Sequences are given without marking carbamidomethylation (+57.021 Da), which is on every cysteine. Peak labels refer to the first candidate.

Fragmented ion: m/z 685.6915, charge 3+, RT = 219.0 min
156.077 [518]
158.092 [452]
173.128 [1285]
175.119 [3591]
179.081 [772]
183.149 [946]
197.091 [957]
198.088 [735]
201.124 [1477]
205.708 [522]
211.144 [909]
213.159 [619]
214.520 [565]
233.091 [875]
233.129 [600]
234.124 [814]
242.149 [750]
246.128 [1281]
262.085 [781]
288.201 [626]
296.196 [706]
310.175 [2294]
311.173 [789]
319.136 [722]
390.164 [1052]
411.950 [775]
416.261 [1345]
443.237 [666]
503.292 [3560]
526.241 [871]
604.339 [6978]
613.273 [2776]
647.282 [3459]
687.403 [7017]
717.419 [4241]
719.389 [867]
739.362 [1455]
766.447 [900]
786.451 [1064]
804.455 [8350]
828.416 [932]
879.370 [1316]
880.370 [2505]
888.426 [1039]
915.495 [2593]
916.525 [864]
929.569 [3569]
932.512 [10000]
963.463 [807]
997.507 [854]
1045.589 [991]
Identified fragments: y1+ 175.119, y2+ 288.201, y3+ 416.261, y4+ 503.292, y5+ 604.339, y6+ 717.419, y7+ 804.455, y8+ 932.512, y9+ 1045.589, b5+ 647.282, y1-NH3+ 158.092, y7-H2O+ 786.451, y8-NH3+ 915.495, b7-H2O+ 879.370, internal SL-CO 173.128, internal SL 201.124, internal IQ 242.149
Peptide: [+43.0058]-TCDKVYSLIQSLTSQIR
ID confidence: 99%
Could also be: none found
Chemical formula: C87H147N25O30S | Calculated mass: 2054.0466 Da | Share of listed intensity explained: 55% | Bonds covered: 10 of 16 | Precursor neutral mass: 2054.053 Da

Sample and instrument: Sample: Homo sapiens. Sample conditions: strain: LoVo. The digesting enzyme was trypsin. Fragmentation technique: HCD.